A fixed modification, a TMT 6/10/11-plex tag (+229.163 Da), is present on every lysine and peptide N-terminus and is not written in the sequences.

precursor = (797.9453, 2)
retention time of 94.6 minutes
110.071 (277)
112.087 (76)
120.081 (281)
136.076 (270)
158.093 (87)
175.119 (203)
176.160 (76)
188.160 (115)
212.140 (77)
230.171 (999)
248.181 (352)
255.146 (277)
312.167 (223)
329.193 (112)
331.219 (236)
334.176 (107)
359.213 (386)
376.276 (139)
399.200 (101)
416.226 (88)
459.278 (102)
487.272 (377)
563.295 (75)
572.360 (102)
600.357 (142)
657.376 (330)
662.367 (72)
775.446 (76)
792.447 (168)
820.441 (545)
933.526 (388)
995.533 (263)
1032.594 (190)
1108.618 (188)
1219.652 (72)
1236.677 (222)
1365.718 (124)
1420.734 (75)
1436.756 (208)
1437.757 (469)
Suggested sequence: EQLGYIVFSGPR (99%)
Molecular formula: C71[13C]4H116N17[15N]O20 | Monoisotopic mass: 1593.8718 Da | Mass error: +2.7 ppm | Bonds covered: 10 of 11 | Species: Homo sapiens
Ion assignments: 112.087 -> imm(R-17), 120.081 -> imm(F), 136.076 -> imm(Y), 158.093 -> y1-17, 175.119 -> y1, 230.171 -> whole tag, 255.146 -> y2-17, 312.167 -> y3-17, 329.193 -> y3, 331.219 -> a1, 334.176 -> LGY internal, 359.213 -> b1, 399.200 -> y4-17, 416.226 -> y4, 459.278 -> a2, 487.272 -> b2, 563.295 -> y5, 572.360 -> a3, 600.357 -> b3, 657.376 -> b4, 662.367 -> y6, 775.446 -> y7, 792.447 -> a5, 820.441 -> b5, 933.526 -> b6, 995.533 -> y9, 1032.594 -> b7, 1108.618 -> y10, 1219.652 -> y11-17, 1236.677 -> y11

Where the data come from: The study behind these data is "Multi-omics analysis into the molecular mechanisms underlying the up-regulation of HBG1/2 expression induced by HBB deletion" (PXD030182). Origin (species): Homo sapiens. Conditions of this sample: strain: HUDEP2; material: cells; mixed conditions: wild type and HBB knockout. The digesting enzyme was trypsin. Acquisition: HCD on LTQ Orbitrap.